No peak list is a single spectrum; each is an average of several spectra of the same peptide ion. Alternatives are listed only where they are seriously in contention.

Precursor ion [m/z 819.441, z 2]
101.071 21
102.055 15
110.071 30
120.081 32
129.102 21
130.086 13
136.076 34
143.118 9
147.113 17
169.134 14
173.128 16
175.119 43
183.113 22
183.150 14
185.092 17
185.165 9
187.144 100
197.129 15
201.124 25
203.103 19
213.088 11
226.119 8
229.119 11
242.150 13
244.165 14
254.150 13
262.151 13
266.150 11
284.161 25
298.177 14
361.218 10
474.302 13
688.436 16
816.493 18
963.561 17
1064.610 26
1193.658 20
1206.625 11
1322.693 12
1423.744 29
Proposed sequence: TITEETFQTLLVSR [near certain]
Molecular formula: C72H120N18O25
Bond coverage: 11 of 13
Protein's organism: Escherichia coli
Residues whose order the peaks leave open: T1-I2, T9-L10
Annotation:
imm Q 101.071
imm E 102.055
imm F 120.081
y1 175.119
a2 187.144
b2-H2O 197.129
y2 262.151
b3-H2O 298.177
y3 361.218
y4 474.302
y6 688.436
y7 816.493
y8 963.561
y9 1064.610
y10 1193.658
y11 1322.693
y12 1423.744

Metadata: Species sampled: Escherichia coli. Precursor fragmentation: HCD.